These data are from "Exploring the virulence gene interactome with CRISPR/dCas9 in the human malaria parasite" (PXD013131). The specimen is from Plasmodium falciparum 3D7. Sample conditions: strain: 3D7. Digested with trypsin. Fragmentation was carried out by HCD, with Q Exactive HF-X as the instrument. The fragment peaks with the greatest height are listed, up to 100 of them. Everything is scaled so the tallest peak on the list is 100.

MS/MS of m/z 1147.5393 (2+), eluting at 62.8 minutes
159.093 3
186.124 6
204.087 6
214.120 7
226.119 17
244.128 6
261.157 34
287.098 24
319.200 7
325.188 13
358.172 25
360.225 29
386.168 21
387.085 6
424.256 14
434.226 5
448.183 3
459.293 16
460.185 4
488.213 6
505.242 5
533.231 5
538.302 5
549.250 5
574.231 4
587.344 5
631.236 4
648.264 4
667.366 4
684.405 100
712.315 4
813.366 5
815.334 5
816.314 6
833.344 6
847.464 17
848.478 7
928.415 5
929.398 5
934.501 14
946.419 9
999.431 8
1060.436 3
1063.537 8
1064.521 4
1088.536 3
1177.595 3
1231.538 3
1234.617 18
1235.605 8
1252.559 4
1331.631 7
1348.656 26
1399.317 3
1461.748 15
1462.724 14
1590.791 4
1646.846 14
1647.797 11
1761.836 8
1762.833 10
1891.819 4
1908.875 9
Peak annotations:
y2: 261.157
y3: 360.225
y4: 459.293
y5: 587.344
y6: 684.405
y7: 847.464
y8: 934.501
y9: 1063.537
y10: 1177.595
y11: 1234.617
y12: 1348.656
y13: 1461.748
y16: 1761.836
y17: 1908.875
b3: 287.098
b4: 386.168
b5: 533.231
b6: 648.264
b8: 833.344
b9: 946.419
b12: 1231.538
y2-NH3: 244.128
y6-NH3: 667.366
y12-NH3: 1331.631
b6-NH3: 631.236
b8-H2O: 815.334
b8-NH3: 816.314
b9-H2O: 928.415
b9-NH3: 929.398
a4: 358.172
a5: 505.242
NV-CO internal: 186.124
NV internal: 214.120
PQ internal: 226.119
PQV internal: 325.188
PQVV internal: 424.256
FDGQ internal: 448.183
PQVVN internal: 538.302
y16 M+1: 1762.833
ID: GDNVFDGQINGNESYPQVVNK
Confidence in the match: 99%
Modifications: none; Chemical formula: C98H148N28O36; Monoisotopic mass: 2293.0611 Da; Error: +1.3 ppm; Matched intensity: 78%; Cleavages seen: 16 of 20; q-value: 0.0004; From protein: Inner membrane complex protein 1g, putative (PF3D7_0525800, Q8I3K7); Position in protein: 13-33; Protein's organism: Plasmodium falciparum; Neutral mass: 2293.064 Da; Order not fixed by the main ion series: G1-N3, G7-Q8, N20-K21